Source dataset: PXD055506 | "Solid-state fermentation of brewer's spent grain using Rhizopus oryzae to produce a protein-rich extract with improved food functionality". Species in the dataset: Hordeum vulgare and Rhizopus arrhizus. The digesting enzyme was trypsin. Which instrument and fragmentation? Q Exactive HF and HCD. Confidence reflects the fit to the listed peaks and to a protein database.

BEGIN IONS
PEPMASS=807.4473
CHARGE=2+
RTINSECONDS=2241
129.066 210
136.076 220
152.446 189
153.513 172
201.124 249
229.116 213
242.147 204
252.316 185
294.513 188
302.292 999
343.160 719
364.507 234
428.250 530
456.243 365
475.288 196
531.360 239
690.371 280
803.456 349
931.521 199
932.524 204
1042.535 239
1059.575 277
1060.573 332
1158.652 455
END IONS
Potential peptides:
1. AGVDIVQQIQSTNLK 0.99
Precursor error: +1.0 ppm; Intensity explained: 67%; Bond coverage: 8 of 14; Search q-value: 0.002; Source protein: ATP-grasp domain-containing protein (G6F51_000841, A0A9P6YNA1); Residues: 78-92; Observed mass: 1612.880 Da
Annotation: y4 = 475.29, y6 = 690.37, y7 = 803.46, y8 = 931.52, y9 = 1059.58, y10 = 1158.65, b2 = 129.07, b4 = 343.16, b5 = 456.24, y9-NH3 = 1042.54, a5 = 428.25, int DI-CO = 201.12, int DI = 229.12, int QI = 242.15, y8 isotope = 932.52, y9 isotope = 1060.57